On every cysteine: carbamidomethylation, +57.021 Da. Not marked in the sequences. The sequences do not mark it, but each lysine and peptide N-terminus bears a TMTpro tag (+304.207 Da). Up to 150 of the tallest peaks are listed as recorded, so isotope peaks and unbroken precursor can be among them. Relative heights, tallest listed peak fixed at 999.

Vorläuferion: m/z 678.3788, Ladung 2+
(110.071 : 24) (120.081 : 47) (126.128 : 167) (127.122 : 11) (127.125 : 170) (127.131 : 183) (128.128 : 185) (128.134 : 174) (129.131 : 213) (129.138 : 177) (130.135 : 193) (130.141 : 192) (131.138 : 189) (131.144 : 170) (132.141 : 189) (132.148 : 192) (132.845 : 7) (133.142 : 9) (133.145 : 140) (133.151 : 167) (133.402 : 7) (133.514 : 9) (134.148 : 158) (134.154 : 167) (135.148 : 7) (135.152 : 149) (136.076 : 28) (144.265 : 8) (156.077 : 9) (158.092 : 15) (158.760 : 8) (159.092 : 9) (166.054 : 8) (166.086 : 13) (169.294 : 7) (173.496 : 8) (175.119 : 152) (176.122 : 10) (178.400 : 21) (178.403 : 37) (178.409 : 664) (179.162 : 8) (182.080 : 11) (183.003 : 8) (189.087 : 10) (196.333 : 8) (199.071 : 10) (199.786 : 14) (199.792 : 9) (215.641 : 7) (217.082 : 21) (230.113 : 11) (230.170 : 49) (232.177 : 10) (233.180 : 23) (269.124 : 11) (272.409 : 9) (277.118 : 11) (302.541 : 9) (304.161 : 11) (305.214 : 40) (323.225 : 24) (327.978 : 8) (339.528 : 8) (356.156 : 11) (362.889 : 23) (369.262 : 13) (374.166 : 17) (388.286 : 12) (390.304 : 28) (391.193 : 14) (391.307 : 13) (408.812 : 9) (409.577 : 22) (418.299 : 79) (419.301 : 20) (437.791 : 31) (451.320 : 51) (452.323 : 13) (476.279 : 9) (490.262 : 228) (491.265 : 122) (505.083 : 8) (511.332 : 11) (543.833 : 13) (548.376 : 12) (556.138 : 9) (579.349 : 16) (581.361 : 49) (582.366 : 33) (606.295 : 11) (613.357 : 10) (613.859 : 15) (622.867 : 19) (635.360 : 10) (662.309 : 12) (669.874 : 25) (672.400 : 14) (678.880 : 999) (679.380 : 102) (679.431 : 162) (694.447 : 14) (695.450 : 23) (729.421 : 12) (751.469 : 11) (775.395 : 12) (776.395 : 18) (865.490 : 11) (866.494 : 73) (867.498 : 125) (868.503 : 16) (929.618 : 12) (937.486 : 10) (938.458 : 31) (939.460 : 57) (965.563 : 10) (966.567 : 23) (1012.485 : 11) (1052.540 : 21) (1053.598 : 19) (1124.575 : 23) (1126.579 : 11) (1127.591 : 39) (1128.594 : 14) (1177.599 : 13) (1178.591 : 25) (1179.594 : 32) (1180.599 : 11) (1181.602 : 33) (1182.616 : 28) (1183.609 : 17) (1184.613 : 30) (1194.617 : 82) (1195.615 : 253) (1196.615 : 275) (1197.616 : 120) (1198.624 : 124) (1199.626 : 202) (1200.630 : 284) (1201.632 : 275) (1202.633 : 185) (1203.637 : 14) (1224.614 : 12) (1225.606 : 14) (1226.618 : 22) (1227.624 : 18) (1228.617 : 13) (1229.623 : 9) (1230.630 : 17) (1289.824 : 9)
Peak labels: 175.12 y1, 304.16 y2, 391.19 y3, 490.26 y4, 662.31 y6, 775.40 y7, 938.46 y8, 418.30 b1, 581.36 b2, 694.45 b3, 751.47 b4, 866.49 b5, 965.56 b6, 158.09 y1-NH3, 374.17 y3-NH3, 390.30 a1, 136.08 Y immonium, 305.21 tag ion, 126.13 reporter ion, 127.12 reporter ion, 127.13 reporter ion, 127.13 reporter ion, 128.13 reporter ion, 128.13 reporter ion, 129.13 reporter ion, 129.14 reporter ion, 130.14 reporter ion, 130.14 reporter ion, 131.14 reporter ion, 131.14 reporter ion, 132.14 reporter ion, 132.15 reporter ion, 133.14 reporter ion, 133.15 reporter ion, 133.15 reporter ion, 134.15 reporter ion, 134.15 reporter ion, 135.15 reporter ion, 135.15 reporter ion, 176.12 y1 iso1, 391.31 a1 iso1, 419.30 b1 iso1, 491.27 y4 iso1, 582.37 b2 iso1
Peptide candidates:
1. LYLGDVSER | 0.99
Mods: only the fixed ones
Theoretical neutral mass: 1354.7417 Da
Mass error: +1.0 ppm
Matched intensity: 44%
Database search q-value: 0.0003
Neutral mass: 1354.743 Da
Termini: one end was not made by the enzyme

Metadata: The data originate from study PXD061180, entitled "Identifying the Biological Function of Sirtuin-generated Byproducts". The biological material was derived from Homo sapiens. Conditions of this sample: strain: HCT116; material: cell lysate; extract: soluble fraction after 48-58 °C heat gradient; multiplexed treatments: water control, O-acetyl-ADP-ribose, ADP-ribose, nicotinamide, NAD, AMP (1 mM each). The digestion used trypsin. The measurements used Orbitrap Fusion Lumos as the mass spectrometer and HCD for fragmentation.